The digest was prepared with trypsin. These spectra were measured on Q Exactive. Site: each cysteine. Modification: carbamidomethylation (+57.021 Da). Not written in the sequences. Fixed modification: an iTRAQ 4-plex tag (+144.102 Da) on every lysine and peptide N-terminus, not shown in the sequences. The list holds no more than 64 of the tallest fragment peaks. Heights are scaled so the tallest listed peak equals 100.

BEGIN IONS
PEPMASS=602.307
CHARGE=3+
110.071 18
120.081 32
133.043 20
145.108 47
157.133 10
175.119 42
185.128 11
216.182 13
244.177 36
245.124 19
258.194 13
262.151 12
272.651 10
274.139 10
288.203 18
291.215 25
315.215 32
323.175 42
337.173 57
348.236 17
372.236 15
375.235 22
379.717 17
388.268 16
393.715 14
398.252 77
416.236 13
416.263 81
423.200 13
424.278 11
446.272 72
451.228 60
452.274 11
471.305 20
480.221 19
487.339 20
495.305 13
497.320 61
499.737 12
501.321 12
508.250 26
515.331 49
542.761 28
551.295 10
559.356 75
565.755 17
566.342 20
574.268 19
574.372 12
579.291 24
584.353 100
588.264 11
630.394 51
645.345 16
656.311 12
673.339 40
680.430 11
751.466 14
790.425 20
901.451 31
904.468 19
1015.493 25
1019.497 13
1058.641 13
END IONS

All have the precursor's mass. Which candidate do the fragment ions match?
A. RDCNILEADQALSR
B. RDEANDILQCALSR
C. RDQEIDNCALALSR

The answer is C. Matched b and y ion counts: 5 for A, 6 for B and 19 for C.

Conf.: 99%
Fragment ions: {"133.043": "imm. C(cam)", "145.108": "tag ion", "175.119": "y(1)", "245.124": "y(2)-NH3", "262.151": "y(2)", "272.651": "b(3)^2+", "337.173": "b(4)^2+", "375.235": "y(3)", "393.715": "b(5)^2+", "416.236": "b(2)", "446.272": "y(4)", "451.228": "b(6)^2+", "499.737": "b(7)-NH3^2+", "508.250": "b(7)^2+", "559.356": "y(5)", "588.264": "b(8)^2+", "630.394": "y(6)", "645.345": "a(4)", "656.311": "b(4)-NH3", "673.339": "b(4)", "790.425": "y(7)", "901.451": "b(6)", "904.468": "y(8)", "1015.493": "b(7)", "1019.497": "y(9)"}